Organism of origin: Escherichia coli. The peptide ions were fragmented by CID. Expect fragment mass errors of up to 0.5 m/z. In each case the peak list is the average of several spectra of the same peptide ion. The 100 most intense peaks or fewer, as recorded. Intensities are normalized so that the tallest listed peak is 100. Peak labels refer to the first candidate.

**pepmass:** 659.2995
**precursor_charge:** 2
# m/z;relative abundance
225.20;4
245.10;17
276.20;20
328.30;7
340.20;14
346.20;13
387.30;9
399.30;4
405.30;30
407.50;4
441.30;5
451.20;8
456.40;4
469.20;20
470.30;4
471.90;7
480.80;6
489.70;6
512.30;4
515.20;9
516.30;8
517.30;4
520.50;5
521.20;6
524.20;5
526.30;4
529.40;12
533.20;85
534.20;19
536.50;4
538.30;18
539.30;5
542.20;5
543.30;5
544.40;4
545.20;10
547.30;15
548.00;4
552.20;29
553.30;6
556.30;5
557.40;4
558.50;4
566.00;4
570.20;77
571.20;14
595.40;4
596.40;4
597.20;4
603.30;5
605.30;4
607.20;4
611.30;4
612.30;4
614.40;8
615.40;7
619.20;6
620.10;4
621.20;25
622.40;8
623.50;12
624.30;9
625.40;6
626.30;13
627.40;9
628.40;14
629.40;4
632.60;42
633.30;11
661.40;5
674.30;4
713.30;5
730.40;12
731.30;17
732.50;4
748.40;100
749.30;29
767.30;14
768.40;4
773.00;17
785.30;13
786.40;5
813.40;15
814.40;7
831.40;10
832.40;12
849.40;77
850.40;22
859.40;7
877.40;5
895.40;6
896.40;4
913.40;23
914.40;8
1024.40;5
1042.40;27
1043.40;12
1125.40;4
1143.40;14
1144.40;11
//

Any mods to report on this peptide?
Yes, namely cyclisation to pyroglutamate on Q1.

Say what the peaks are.
276.20  y2
405.30  y3
533.20  y4
661.40  y5
748.40  y6
849.40  y7
489.70  y8^2+
547.30  y9^2+
225.20  b2
340.20  b3
469.20  b4
570.20  b5
785.30  b7
913.40  b8
1042.40  b9
1143.40  b10
731.30  y6-NH3
831.40  y7-H2O
832.40  y7-NH3
451.20  b4-H2O
552.20  b5-H2O
767.30  b7-H2O
895.40  b8-H2O
1024.40  b9-H2O
1125.40  b10-H2O
542.20  a5
470.30  b4 M+1
534.20  y4 M+1
571.20  b5 M+1
749.30  y6 M+1
786.40  b7 M+1
850.40  y7 M+1
914.40  b8 M+1
1043.40  b9 M+1
1144.40  b10 M+1

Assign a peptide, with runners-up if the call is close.
Q(pyro)LDETSQQETR (99%)

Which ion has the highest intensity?
You are looking at y6 at m/z 748.40, which corresponds to the last 6 residues (SQQETR), charge 1+.